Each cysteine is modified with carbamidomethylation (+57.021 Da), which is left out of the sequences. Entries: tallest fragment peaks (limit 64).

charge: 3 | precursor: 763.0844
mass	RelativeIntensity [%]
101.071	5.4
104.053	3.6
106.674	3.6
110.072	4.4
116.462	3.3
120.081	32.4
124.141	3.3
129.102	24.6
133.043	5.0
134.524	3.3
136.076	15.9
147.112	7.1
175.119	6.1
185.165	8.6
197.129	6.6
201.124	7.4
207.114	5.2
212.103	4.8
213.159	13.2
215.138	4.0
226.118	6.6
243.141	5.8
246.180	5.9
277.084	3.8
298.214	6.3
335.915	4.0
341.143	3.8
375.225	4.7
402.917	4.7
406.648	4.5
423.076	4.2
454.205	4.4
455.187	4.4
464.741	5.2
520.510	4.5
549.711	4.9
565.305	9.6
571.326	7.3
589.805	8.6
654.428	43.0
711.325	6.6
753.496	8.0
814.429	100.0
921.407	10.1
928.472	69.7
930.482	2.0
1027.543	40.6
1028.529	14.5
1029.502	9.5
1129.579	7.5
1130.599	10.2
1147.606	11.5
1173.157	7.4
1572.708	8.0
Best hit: NKVTQLTGFGTIVNPNEVEVK (prob. 90%)
Formula: C101H167N27O33
Bonds covered: 9 of 20
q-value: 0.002
From protein: Dihydrolipoyl dehydrogenase (Dld, Q9VVL7)
Species: Drosophila melanogaster
Measured neutral mass: 2286.231 Da
Explained peaks: 101.071 Imm-Q, 120.081 Imm-F, 129.102 y1-H2O, 147.112 y1, 185.165 int(IV-CO), 197.129 int(LT-H2O), 201.124 int(VT), 212.103 int(NP), 213.159 int(IV), 215.138 int(LT), 226.118 b2-NH3, 243.141 b2, 246.180 y2, 341.143 int(PNE), 375.225 y3, 455.187 int(NPNE), 464.741 y8²⁺, 565.305 b11-H2O²⁺, 571.326 b5, 814.429 y7, 928.472 y8, 1027.543 y9, 1129.579 b11-H2O, 1130.599 b11-NH3, 1147.606 b11

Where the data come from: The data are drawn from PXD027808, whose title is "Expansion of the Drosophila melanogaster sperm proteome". Sample origin: Drosophila melanogaster. The sample: strain: w1118; material: sperm from seminal vesicles; time: 7 days old; medium: cornmeal medium. Proteins were cut into peptides with trypsin. These spectra were measured on Q Exactive.